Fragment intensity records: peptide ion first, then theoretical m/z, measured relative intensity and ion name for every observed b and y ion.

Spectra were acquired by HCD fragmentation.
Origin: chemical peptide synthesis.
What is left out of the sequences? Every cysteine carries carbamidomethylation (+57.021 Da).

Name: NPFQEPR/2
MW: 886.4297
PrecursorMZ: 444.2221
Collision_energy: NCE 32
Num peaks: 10
175.119 10 y1
212.103 5 b2
272.172 93 y2
338.674 3 y5 2+
359.171 5 b3
387.201 23 y6 2+
401.214 30 y3
529.273 100 y4
676.341 61 y5
773.394 9 y6

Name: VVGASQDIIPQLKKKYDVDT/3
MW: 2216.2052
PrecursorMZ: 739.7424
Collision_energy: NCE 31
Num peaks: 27
120.066 3 y1
199.144 51 b2
235.092 4 y2
256.166 32 b3
327.203 7 b4
414.235 2 b5
498.772 2 y8 2+
612.251 3 y5
619.343 2 y10 2+
667.869 36 y11 2+
724.411 10 y12 2+
770.404 1 b8
780.953 10 y13 2+
838.467 23 y14 2+
868.441 7 y7
883.488 2 b9
902.496 9 y15 2+
942.533 4 b17 2+
946.012 30 y16 2+
981.531 8 y17 2+
996.536 5 y8
1010.042 100 y18 2+
1059.576 8 y19 2+
1109.620 3 y9
1237.679 2 y10
1334.731 40 y11
1447.816 5 y12

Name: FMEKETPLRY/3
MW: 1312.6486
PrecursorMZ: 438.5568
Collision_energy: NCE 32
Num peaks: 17
182.081 9 y1
274.663 18 y4 2+
279.116 5 b2
333.152 1 b5 2+
338.182 8 y2
408.159 3 b3
451.266 23 y3
453.756 16 y7 2+
536.254 2 b4
548.319 100 y4
583.797 14 y9 2+
649.367 33 y5
665.296 5 b5
766.344 2 b6
778.409 44 y6
906.504 12 y7
1035.547 4 y8

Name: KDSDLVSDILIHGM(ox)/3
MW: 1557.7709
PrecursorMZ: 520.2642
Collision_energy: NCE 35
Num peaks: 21
166.053 6 y1
223.075 8 y2
244.129 14 b2
293.655 8 y5 2+
329.674 3 b6 2+
331.161 6 b3
350.197 5 y6 2+
360.134 85 y3
373.190 4 b7 2+
446.188 28 b4
473.218 54 y4
559.272 100 b5
586.302 63 y5
658.341 27 b6
699.386 19 y6
745.373 4 b7
814.413 10 y7
860.400 35 b8
901.445 22 y8
973.484 8 b9
1086.568 1 b10

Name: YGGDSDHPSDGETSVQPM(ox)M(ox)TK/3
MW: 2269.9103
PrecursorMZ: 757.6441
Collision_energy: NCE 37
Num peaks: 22
147.113 7 y1
221.092 29 b2
248.160 11 y2
278.114 9 b3
320.146 12 y5 2+
393.140 7 b4
395.196 19 y3
542.231 13 y4
544.699 3 b11 2+
609.221 8 b12 2+
639.284 100 y5
732.258 43 b7
767.343 7 y6
829.311 3 b8
866.411 9 y7
916.343 4 b9
953.443 4 y8
1031.370 13 b10
1088.392 8 b11
1217.434 20 b12
1405.514 5 b14
1504.582 3 b15

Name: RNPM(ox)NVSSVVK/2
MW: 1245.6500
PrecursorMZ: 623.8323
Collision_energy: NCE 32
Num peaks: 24
147.113 99 y1
246.181 100 y2
271.151 16 b2
315.145 12 b5 2+
345.250 11 y3
364.679 64 b6 2+
408.195 18 b7 2+
432.282 11 y4
451.711 9 b8 2+
488.760 2 y9 2+
501.245 4 b9 2+
515.240 7 b4
519.314 12 y5
550.779 2 b10 2+
618.382 3 y6
629.282 19 b5
728.351 16 b6
732.425 2 y7
815.383 13 b7
902.415 50 b8
976.513 5 y9
1001.483 94 b9
1090.556 3 y10
1100.552 42 b10

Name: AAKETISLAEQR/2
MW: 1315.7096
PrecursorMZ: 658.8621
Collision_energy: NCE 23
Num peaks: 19
175.119 3 y1
271.176 24 b3
303.178 17 y2
400.219 45 b4
432.220 17 y3
501.267 24 b5
503.257 28 y4
587.825 100 y10 2+
614.351 45 b6
616.341 21 y5
623.344 17 y11 2+
701.383 10 b7
703.373 93 y6
814.467 17 b8
816.457 45 y7
885.504 10 b9
917.505 76 y8
1014.547 17 b10
1046.548 79 y9

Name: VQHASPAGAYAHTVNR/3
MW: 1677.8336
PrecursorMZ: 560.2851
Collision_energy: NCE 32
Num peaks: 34
175.119 14 y1
228.134 20 b2
289.162 5 y2
310.661 4 b6 2+
313.672 38 y5 2+
349.191 15 y6 2+
365.193 37 b3
388.230 14 y3
410.209 7 b9 2+
430.722 13 y7 2+
436.230 16 b4
466.241 7 y8 2+
489.278 60 y4
494.752 20 y9 2+
523.262 15 b5
527.259 4 b11 2+
530.270 9 y10 2+
578.797 100 y11 2+
622.313 54 y12 2+
626.337 64 y5
657.831 28 y13 2+
697.374 51 y6
726.361 42 y14 2+
748.374 10 b8
819.411 27 b9
860.437 34 y7
931.474 12 y8
982.474 9 b10
988.496 24 y9
1053.511 6 b11
1059.533 12 y10
1156.586 25 y11
1243.618 18 y12
1314.655 6 y13

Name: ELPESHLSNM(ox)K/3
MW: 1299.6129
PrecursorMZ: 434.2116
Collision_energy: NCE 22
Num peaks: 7
243.134 6 b2
416.703 6 y7 2+
481.224 7 y8 2+
495.223 3 y4
529.750 100 y9 2+
608.307 1 y5
832.398 1 y7

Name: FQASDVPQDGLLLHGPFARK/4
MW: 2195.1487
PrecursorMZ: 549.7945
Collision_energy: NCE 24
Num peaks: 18
147.113 2 y1
276.134 8 b2
347.171 2 b3
406.730 1 y7 2+
516.960 100 y14 3+
519.814 4 y9 2+
549.230 4 b5
576.356 2 y10 2+
604.867 15 y11 2+
618.372 1 y5
641.015 2 y18 3+
648.299 24 b6
662.380 40 y12 2+
675.394 4 y6
726.410 19 y13 2+
774.936 31 y14 2+
812.453 2 y7
925.537 1 y8

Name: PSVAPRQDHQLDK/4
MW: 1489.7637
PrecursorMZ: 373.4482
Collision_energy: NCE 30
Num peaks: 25
147.113 32 y1
185.092 15 b2
188.116 3 y3 2+
262.140 36 y2
284.160 5 b3
320.674 5 y5 2+
330.170 4 b9 3+
355.198 4 b4
372.856 6 b10 3+
375.224 24 y3
379.532 7 y9 3+
403.211 15 y10 3+
426.222 12 b8 2+
436.234 3 y11 3+
448.893 2 b12 3+
465.244 6 y12 3+
494.752 9 b9 2+
503.282 12 y4
520.268 3 y8 2+
558.781 4 b10 2+
568.794 47 y9 2+
604.313 100 y10 2+
640.341 10 y5
653.847 9 y11 2+
851.437 8 b8

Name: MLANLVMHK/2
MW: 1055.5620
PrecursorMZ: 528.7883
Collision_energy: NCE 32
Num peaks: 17
147.113 6 y1
245.132 45 b2
284.172 27 y2
316.169 11 b3
371.207 4 y6 2+
406.726 10 y7 2+
415.212 25 y3
430.212 5 b4
463.268 14 y8 2+
514.281 20 y4
543.296 3 b5
627.365 13 y5
642.364 2 b6
741.408 29 y6
812.445 100 y7
910.464 1 b8
925.529 21 y8

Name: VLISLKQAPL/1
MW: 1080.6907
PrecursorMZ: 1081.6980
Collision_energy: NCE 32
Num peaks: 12
213.160 33 b2
229.155 9 y2
300.192 14 y3
326.244 16 b3
413.276 48 b4
526.360 16 b5
556.345 20 y5
654.455 9 b6
669.429 8 y6
756.461 4 y7
782.513 73 b7
853.551 100 b8

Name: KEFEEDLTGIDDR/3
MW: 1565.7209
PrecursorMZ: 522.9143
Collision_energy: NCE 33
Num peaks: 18
175.119 36 y1
258.145 6 b2
259.632 4 y4 2+
290.146 66 y2
338.667 9 y6 2+
389.666 2 b6 2+
405.173 50 y3
496.732 6 b8 2+
517.243 7 y9 2+
518.257 20 y4
534.256 9 b4
575.278 100 y5
663.298 8 b5
676.326 48 y6
778.325 54 b6
789.410 2 y7
891.409 13 b7
1049.479 2 b9